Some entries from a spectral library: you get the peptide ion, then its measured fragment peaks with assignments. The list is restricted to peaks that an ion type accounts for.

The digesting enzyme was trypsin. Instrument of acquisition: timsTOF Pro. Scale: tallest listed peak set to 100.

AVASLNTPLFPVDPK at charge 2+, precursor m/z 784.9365
<peaks>
244.162; 18% [y2]
311.172; 5% [b4-H2O]
329.182; 24% [b4]
416.209; 6% [int. SLNT]
424.255; 18% [b5-H2O]
442.263; 9% [b5]
459.222; 5% [int. FPVD]
539.283; 6% [b6-NH3]
555.310; 81% [y5]
611.844; 6% [y11-H2O^2]
639.347; 9% [b7-H2O]
669.360; 34% [int. PLFPVD]
691.374; 12% [y13-NH3^2]
702.380; 20% [y6]
912.516; 100% [y8]
1013.559; 14% [y9]
1110.587; 10% [y10-NH3]
1127.607; 40% [y10]
1240.685; 5% [y11]
1327.725; 5% [y12]
</peaks>
P(correct): 99%

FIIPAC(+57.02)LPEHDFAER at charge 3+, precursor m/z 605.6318
<peaks>
233.163; 6% [a2]
261.161; 8% [b2]
329.126; 13% [int. PAC(+57.02)]
382.137; 3% [int. EHD]
481.220; 4% [y12^3]
557.264; 3% [y9^2]
626.261; 3% [int. PEHDF]
672.798; 10% [y11^2]
712.820; 2% [y12-NH3^2]
774.358; 12% [y6]
903.408; 4% [y7]
1000.444; 88% [y8]
1113.534; 5% [y9]
1273.565; 23% [y10]
1344.581; 6% [y11]
1441.646; 100% [y12]
1554.749; 13% [y13]
</peaks>
P(correct): 99%